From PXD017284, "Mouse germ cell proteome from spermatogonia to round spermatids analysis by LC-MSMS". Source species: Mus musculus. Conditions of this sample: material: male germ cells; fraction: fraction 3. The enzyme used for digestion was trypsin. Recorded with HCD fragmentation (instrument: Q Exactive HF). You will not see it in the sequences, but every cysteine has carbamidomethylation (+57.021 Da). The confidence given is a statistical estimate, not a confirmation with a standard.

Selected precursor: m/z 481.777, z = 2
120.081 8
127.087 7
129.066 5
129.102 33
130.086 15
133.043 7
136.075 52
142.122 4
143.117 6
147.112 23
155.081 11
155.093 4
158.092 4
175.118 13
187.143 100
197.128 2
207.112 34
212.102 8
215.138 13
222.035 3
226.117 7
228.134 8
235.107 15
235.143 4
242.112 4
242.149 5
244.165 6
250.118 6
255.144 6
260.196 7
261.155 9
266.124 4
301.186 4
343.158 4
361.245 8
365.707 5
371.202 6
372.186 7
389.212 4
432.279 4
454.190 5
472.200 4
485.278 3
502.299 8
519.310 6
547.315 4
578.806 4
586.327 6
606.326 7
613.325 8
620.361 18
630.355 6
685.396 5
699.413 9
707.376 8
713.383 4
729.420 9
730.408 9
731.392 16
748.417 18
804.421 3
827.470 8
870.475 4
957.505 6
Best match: TLQTSATLK
Probability: 99%
Competing matches: nothing close
Modifications: none; Molecular formula: C41H75N11O15; Calculated mass: 961.5444 Da; Cleavages seen: 7 of 8; Protein: Sterol regulatory element-binding protein cleavage-activating protein (Scap, Q6GQT6); Species: Mus musculus; Neutral mass: 961.539 Da
Ions assigned:
mz,ion
129.102,y1-H2O
130.086,y1-NH3
147.112,y1
187.143,a2
197.128,b2-H2O
215.138,b2
260.196,y2
361.245,y3
365.707,y7-H2O^2
432.279,y4
519.310,y5
620.361,y6
730.408,y7-H2O
731.392,y7-NH3
748.417,y7
Probably co-isolated: AYVQIQNK, charge 2, m/z 482.26; its peaks: b2 235.107, y2 261.155, y3 389.212, y4 502.299, y5 630.355, y6 729.420